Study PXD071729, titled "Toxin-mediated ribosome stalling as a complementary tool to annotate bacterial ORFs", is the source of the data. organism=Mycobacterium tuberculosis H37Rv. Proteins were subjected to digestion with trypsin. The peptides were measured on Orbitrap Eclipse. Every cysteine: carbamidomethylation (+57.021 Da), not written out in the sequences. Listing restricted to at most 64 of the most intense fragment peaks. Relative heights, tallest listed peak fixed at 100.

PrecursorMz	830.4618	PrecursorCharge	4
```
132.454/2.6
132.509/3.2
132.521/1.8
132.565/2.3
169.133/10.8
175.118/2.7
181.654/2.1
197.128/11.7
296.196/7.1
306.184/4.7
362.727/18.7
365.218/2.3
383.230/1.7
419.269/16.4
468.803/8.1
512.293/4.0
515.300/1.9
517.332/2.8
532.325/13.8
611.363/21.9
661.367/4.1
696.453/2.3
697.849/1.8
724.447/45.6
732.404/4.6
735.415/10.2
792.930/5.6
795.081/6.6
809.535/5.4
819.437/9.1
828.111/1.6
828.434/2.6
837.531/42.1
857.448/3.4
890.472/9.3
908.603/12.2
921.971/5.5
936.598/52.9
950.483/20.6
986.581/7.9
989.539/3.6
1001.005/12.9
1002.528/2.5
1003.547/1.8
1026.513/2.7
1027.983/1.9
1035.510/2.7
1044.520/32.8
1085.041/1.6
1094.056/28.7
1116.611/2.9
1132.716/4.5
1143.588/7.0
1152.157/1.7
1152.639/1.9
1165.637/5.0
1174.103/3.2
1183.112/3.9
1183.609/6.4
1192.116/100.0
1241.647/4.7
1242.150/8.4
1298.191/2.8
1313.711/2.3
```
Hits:
1. RGVGAAVLIVPVVSTGEEDRPGAVVASAEPFLR (99%)
Mods: none
Precursor error: +2.6 ppm
Share of listed intensity explained: 93%
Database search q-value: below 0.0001
Source protein: Probable cytosol aminopeptidase (pepA, P9WHT3)
Location: 21-53
Peak assignments: y1 (175.118), y4 (532.325), y5 (661.367), y6 (732.404), y7 (819.437), y8 (890.472), y9 (989.539), y13 (1313.711), y14(2+) (735.415), y15(2+) (792.930), y16(2+) (857.448), y17(2+) (921.971), y18(2+) (950.483), y19(2+) (1001.005), y20(2+) (1044.520), y21(2+) (1094.056), y22(2+) (1143.588), y23(2+) (1192.116), y23(3+) (795.081), y24(2+) (1241.647), y25(2+) (1298.191), b6 (512.293), b7 (611.363), b7(2+) (306.184), b8 (724.447), b8(2+) (362.727), b9 (837.531), b9(2+) (419.269), b10 (936.598), b10(2+) (468.803), b11(2+) (517.332), b12 (1132.716), b20(2+) (1003.547), b24(2+) (1165.637), y4-17 (515.300), y20-18(2+) (1035.510), y21-18(2+) (1085.041), y23-18(2+) (1183.112), y23-17(2+) (1183.609), a8 (696.453), a9 (809.535), a10 (908.603), internal VP-28 (169.133), internal VP (197.128), internal VPV (296.196), internal PVVS (383.230), y24(2+)+i (1242.150)